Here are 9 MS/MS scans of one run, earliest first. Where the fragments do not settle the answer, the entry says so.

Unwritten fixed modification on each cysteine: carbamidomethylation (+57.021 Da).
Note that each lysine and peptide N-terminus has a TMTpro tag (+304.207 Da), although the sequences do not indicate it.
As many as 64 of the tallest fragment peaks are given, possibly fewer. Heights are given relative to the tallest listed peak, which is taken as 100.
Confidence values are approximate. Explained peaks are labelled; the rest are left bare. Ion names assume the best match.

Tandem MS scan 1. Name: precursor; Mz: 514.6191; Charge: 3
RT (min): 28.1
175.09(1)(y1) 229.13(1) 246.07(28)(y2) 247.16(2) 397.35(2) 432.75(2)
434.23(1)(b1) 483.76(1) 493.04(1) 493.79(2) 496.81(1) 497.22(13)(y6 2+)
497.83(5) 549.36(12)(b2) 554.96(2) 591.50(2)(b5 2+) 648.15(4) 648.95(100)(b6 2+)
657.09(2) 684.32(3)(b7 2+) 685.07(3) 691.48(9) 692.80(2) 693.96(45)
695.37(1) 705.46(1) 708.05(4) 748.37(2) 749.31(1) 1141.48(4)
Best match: EDAEKDAR
Assignment confidence: confident
Competing matches: n/a
Mods: only the fixed ones
Share of listed intensity explained: 62%
Source protein: Guanine nucleotide-binding protein G(t) subunit alpha-1 (Gnat1, P20612)
Measured neutral mass: 1540.835 Da

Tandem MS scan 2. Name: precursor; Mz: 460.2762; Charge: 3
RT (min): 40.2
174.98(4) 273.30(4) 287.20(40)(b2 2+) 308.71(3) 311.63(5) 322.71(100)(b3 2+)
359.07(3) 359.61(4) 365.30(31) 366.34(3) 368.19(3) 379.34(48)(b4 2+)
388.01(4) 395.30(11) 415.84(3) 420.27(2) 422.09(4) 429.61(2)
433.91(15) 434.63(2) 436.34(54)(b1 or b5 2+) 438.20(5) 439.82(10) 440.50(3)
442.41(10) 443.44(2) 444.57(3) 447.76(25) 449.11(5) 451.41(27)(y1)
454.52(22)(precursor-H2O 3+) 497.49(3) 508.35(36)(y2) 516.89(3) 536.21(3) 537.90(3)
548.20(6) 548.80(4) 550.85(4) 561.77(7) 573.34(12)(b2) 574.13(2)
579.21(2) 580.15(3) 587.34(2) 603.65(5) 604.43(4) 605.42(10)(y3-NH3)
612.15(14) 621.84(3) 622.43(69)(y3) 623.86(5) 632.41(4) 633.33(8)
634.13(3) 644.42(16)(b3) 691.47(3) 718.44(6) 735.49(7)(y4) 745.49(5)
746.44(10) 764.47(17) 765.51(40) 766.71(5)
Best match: MHAINGK
Assignment confidence: confident
Competing matches: n/a
Mods: only the fixed ones
Share of listed intensity explained: 56%
Measured neutral mass: 1377.807 Da

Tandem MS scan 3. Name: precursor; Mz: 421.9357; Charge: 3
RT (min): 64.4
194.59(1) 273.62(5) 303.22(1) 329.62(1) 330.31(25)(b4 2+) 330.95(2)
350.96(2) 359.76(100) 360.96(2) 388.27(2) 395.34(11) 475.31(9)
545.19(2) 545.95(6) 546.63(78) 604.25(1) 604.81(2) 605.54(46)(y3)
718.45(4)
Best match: VSPAGPK
Assignment confidence: possible
Competing matches: n/a
Measured neutral mass: 1262.785 Da

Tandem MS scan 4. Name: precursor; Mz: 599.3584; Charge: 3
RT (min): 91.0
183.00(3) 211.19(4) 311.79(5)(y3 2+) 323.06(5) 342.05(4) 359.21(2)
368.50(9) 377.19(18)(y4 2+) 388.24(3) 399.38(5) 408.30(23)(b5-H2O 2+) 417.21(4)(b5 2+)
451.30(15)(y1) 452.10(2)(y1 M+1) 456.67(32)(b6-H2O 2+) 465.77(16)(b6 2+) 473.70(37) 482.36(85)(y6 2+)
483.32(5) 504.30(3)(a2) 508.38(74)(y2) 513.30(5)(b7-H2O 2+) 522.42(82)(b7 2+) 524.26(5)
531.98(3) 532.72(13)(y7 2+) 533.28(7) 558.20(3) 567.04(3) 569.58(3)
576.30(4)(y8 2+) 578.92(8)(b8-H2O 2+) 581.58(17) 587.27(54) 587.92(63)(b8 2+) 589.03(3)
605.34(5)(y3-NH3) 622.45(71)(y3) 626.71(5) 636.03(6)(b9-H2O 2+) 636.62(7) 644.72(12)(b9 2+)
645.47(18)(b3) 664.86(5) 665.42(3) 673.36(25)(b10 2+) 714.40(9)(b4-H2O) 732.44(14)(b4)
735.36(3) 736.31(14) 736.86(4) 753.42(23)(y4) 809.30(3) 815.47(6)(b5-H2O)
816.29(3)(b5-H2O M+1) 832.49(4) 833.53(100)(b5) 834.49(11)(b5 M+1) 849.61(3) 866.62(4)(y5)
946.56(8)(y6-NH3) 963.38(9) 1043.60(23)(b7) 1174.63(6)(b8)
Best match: NILSTPIMNGK
Assignment confidence: confident
Competing matches: n/a
Mods: only the fixed ones
Share of listed intensity explained: 77%
Source protein: Rod cGMP-specific 3',5'-cyclic phosphodiesterase subunit beta (Pde6b, P23440)
Measured neutral mass: 1795.053 Da

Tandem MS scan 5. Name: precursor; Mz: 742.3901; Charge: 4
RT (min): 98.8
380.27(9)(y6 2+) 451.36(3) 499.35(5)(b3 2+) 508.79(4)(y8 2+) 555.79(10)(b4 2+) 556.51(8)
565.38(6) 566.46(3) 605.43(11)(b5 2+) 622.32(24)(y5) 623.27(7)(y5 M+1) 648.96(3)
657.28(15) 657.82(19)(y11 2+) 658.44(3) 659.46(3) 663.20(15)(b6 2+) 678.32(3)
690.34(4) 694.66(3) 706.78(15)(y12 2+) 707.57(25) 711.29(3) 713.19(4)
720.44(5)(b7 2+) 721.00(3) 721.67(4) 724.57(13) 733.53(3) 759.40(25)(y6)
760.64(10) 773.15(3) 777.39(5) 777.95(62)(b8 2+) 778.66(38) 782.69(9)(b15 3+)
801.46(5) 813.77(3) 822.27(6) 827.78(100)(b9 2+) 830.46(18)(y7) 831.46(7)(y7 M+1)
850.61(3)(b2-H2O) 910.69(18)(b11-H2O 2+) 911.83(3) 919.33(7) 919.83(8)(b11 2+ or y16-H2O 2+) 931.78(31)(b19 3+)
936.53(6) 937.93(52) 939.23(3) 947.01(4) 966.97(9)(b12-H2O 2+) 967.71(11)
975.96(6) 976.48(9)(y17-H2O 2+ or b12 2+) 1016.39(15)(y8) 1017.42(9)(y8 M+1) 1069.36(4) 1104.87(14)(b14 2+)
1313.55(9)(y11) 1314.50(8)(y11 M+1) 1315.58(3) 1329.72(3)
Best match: KMEIVDDDVPSLWAHGFQDR
Assignment confidence: confident
Competing matches: n/a
Mods: only the fixed ones
Share of listed intensity explained: 63%
Source protein: Beta-crystallin B3 (Crybb3, Q9JJU9)
Measured neutral mass: 2965.531 Da

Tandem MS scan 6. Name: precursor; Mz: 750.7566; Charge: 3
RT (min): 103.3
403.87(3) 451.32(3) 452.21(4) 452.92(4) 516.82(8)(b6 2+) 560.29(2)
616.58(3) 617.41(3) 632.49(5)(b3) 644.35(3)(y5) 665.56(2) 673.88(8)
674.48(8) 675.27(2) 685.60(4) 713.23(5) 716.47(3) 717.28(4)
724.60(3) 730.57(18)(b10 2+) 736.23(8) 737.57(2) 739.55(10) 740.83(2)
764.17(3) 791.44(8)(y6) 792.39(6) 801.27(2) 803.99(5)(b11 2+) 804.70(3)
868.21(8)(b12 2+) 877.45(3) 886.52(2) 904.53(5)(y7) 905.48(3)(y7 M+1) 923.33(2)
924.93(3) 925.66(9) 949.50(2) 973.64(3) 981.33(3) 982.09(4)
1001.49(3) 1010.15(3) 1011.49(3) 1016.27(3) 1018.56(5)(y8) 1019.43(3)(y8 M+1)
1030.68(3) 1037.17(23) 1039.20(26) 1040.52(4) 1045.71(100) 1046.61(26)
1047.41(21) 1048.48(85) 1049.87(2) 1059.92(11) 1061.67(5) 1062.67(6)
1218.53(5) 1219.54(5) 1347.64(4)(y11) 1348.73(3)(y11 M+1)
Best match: TLLRDESLNIFQNLNR
Assignment confidence: confident
Competing matches: n/a
Mods: only the fixed ones
Share of listed intensity explained: 15%
Source protein: Rod cGMP-specific 3',5'-cyclic phosphodiesterase subunit alpha (Pde6a, P27664)
Measured neutral mass: 2249.248 Da

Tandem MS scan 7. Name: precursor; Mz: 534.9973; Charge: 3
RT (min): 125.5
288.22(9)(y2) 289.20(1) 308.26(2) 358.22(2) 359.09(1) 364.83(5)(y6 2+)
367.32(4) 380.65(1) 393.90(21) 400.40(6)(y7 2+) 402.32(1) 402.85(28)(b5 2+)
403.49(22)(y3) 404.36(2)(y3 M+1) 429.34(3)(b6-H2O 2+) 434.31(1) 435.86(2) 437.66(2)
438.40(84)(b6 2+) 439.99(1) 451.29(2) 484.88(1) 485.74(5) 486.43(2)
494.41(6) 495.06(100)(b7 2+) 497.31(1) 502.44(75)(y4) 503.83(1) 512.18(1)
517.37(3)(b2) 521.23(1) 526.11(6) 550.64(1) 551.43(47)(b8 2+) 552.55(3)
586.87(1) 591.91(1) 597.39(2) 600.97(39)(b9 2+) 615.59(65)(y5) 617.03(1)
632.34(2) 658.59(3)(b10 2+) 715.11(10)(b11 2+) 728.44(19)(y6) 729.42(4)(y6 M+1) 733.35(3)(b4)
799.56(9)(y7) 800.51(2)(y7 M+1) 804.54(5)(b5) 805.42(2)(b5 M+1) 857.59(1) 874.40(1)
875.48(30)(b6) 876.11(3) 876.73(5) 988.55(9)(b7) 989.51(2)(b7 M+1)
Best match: LVDTAALIVDLR
Assignment confidence: confident
Competing matches: n/a
Mods: only the fixed ones
Share of listed intensity explained: 87%
Source protein: Retinol-binding protein 3 (Rbp3, P49194)
Measured neutral mass: 1601.970 Da

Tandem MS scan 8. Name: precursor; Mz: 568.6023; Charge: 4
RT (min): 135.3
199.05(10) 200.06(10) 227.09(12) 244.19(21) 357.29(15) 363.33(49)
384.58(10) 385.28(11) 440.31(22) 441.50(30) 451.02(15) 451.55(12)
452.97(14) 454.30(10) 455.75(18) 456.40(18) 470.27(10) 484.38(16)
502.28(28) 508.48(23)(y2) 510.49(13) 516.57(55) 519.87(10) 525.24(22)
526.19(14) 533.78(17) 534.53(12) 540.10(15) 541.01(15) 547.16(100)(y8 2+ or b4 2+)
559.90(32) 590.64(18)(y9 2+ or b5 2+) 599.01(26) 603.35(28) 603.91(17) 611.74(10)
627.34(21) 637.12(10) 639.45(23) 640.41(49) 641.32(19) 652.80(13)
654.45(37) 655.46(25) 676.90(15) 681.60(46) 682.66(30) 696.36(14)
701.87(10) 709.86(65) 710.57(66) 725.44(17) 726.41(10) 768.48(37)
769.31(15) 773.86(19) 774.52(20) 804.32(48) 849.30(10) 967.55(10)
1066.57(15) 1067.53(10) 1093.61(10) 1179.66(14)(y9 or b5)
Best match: KLLESGVSVNQGK
Assignment confidence: probable
Competing matches: n/a
Mods: only the fixed ones
Share of listed intensity explained: 11%
Source protein: Ankyrin repeat and SOCS box protein 9 (Asb9, Q91ZT8)
Measured neutral mass: 2270.380 Da

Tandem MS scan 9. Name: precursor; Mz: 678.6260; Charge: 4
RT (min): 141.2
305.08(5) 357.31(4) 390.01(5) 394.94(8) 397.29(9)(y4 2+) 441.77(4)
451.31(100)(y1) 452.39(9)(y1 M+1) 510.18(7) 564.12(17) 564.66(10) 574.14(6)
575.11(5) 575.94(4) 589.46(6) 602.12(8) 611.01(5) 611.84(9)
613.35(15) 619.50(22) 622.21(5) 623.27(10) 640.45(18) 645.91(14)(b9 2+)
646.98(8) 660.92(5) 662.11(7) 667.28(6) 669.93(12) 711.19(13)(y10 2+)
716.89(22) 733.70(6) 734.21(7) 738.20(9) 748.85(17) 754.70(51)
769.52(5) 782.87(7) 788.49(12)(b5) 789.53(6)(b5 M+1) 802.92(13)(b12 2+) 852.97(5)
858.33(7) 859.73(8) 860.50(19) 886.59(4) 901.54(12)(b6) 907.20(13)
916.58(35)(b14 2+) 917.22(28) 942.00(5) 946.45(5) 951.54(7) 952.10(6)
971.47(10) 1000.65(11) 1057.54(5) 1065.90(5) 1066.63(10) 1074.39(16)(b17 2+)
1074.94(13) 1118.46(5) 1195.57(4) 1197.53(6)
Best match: GVDVIIEM[+15.9949]LANENLSNDLK
Assignment confidence: probable
Competing matches: n/a
Mods: oxidation on M8
Share of listed intensity explained: 32%
Source protein: Quinone oxidoreductase (Cryz, P47199)
Measured neutral mass: 2710.475 Da

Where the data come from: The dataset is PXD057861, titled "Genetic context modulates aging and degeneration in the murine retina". The material is from Mus musculus. Sample conditions: material: retina; mixed conditions: nine mouse strains at 4, 12 and 18 months, both sexes, plus pooled carrier channel. Proteins were digested with trypsin. Acquisition details: instrument Orbitrap Eclipse, fragmentation CID. Low-resolution MS/MS; allow 0.5 m/z on fragment masses.